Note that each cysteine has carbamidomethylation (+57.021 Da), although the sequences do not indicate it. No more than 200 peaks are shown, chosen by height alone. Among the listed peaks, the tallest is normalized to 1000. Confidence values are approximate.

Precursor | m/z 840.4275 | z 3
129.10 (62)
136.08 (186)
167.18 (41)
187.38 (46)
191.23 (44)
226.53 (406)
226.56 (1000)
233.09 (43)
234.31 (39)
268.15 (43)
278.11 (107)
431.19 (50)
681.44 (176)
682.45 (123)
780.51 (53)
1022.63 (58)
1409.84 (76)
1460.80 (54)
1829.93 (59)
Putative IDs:
1. YNIDDEDFVSADLELVPALKPR [weak, 60%]
Annotation: {"136.08": "immonium Y", "278.11": "b2", "681.44": "y6", "682.45": "y6 isotope", "780.51": "y7", "1022.63": "y9"}

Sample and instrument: The biological source of the sample is Fervidobacterium changbaicum. Comparative shotgun proteomics of the thermophilic bacterium Fervidobacterium changbaicum CBS-1 grown anaerobically on chicken feather or glucose as sole carbon source. Cellular proteome and exoproteome were analysed to find enzymes involved in feather keratin degradation. Conditions of this sample: strain: CBS-1; genome: CP026721. Digestion protease: trypsin. The peptides were measured on Orbitrap Exploris 480.